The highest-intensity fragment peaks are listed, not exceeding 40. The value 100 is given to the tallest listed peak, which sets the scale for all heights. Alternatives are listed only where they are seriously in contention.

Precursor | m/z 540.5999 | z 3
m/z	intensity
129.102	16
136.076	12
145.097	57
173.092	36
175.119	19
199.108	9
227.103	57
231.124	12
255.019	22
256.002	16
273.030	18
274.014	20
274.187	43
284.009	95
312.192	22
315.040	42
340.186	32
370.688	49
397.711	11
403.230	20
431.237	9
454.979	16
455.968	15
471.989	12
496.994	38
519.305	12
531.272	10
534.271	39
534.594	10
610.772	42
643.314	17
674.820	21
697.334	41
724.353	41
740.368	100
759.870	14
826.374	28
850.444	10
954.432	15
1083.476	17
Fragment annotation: 175.119 y1 +R, 274.187 y2 +V, 403.230 y3 +E, 534.271 y4 +M, 697.334 y5 +Y, 826.374 y6 +E, 954.432 y7 +Q, 1083.476 y8 +E, 610.772 y9^2 +H, 674.820 y10^2 +K, 724.353 y11^2 +V, 759.870 y12^2 +A, 173.092 b2 +TA, 397.711 b7^2, 519.305 b5-H2O, 145.097 a2, 534.594 precursor-H2O^3, 136.076 imm Y
Possible identities:
* TAVKHEQEYMEVR (99%)
PTMs: none | Molecular formula: C69H110N20O23S | Mass error: +0.3 ppm | Source protein: Transmembrane emp24 domain-containing protein 2 (TMED2, Q15363) | Taxon: Homo sapiens | Measured neutral mass: 1618.778 Da

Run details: Biological source: Homo sapiens. Fragment ions were generated by HCD.